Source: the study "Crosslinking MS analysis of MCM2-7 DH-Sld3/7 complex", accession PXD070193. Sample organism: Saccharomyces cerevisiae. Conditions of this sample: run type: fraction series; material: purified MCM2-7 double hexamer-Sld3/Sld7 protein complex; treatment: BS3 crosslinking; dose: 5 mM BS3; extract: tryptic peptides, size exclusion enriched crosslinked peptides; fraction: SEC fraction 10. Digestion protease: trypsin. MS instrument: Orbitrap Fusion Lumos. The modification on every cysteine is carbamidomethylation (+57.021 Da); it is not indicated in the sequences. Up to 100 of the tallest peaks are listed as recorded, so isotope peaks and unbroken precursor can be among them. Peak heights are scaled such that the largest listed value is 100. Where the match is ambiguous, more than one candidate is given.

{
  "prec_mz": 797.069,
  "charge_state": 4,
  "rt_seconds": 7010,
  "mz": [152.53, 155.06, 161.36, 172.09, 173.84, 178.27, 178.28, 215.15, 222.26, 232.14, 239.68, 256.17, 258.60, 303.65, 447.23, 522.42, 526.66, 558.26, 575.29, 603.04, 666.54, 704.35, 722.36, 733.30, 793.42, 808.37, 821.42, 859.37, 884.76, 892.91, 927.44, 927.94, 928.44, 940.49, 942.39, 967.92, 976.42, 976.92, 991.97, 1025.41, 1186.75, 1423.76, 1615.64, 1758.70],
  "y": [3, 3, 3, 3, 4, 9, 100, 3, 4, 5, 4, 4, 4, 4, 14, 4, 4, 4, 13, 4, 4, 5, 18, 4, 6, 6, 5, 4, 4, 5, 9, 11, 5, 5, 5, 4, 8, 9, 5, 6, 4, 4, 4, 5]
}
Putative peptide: AAIGSS(ph)PLNFPS(ph)S(ph)SQRQNS(ph)DVFQSQGR
Est. probability: 25%
Could also be: AAIGSS(ph)PLNFPS(ph)SS(ph)QRQNS(ph)DVFQSQGR, probability 20%; AAIGSS(ph)PLNFPS(ph)S(ph)S(ph)QRQNSDVFQSQGR, probability 15%; AAIGS(ph)SPLNFPS(ph)S(ph)SQRQNS(ph)DVFQSQGR, probability 5%
Identified fragments (best match): 172.09 -> y3-NH3^2, 232.14 -> y2, 256.17 -> b3, 447.23 -> y4, 558.26 -> y5-NH3, 575.29 -> y5, 704.35 -> y6-H2O, 722.36 -> y6, 793.42 -> b9-H3PO4, 821.42 -> y7, 940.49 -> b10-H3PO4, 1025.41 -> y17-H3PO4^2